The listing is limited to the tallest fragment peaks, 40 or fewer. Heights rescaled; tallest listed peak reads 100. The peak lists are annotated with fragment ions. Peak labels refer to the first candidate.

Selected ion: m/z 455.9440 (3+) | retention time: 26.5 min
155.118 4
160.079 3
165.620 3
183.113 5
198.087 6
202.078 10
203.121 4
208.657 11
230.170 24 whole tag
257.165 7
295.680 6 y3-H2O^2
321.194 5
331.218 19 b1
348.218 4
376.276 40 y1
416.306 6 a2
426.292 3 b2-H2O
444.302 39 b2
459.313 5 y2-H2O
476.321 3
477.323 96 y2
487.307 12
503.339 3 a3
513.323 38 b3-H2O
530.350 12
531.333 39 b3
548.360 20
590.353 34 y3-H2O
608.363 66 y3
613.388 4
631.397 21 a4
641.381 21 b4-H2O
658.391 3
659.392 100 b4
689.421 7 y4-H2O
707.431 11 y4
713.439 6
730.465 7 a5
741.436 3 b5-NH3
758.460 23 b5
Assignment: [TMT6plex]-TISQVMTK[TMT6plex], probability 0.99
Theoretical neutral mass: 1364.8103 Da | Precursor mass error: -0.1 ppm | Matched intensity: 83% | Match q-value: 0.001 | From protein: CBS domain-containing protein (EU348_01205, A0A411DHM5) | Protein positions: 84-91 | Neutral mass: 1364.810 Da | Cleavage: one end was not made by the enzyme | Residues whose order the peaks leave open: none

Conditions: The sample derives from Chryseobacterium sp. P567. Sample conditions: strain: WX1; material: cells; time: 24 h; medium: doxycycline degradation medium. Proteins were cut into peptides with trypsin. Acquisition: HCD on Orbitrap Exploris 480.